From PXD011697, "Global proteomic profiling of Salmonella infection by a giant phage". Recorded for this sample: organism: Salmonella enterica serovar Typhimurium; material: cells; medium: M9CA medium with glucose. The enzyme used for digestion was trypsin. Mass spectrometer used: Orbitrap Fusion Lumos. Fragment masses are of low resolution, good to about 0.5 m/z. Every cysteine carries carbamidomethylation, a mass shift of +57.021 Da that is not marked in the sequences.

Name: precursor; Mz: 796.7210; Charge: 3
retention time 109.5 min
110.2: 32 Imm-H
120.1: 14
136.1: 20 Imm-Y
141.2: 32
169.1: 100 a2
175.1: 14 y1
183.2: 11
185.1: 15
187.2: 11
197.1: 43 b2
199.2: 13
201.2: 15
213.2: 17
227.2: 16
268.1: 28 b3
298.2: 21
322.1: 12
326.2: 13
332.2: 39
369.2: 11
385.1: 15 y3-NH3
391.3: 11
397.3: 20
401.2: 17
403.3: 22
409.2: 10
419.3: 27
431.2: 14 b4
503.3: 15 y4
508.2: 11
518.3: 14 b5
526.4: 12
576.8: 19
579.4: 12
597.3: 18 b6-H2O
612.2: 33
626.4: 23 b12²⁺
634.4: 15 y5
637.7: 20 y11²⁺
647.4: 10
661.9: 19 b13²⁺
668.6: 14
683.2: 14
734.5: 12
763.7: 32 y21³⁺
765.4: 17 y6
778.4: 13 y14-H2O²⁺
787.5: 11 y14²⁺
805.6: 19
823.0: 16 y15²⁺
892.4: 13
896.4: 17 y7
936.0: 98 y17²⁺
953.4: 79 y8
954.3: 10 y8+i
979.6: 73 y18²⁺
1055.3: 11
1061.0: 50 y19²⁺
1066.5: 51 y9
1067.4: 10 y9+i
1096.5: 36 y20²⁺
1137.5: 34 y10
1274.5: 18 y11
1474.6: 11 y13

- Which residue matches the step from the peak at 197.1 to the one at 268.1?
  The difference is 71.0, which corresponds to alanine (A), residue mass 71.0.

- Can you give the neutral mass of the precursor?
  Multiplying (m/z − 1.00728) by 3 gives a neutral mass of 2387.141 Da.

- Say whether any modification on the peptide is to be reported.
  No, nothing to report.

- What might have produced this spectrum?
  VPAYSPEAVAEHAIGMMMTLNR (prob. 99%)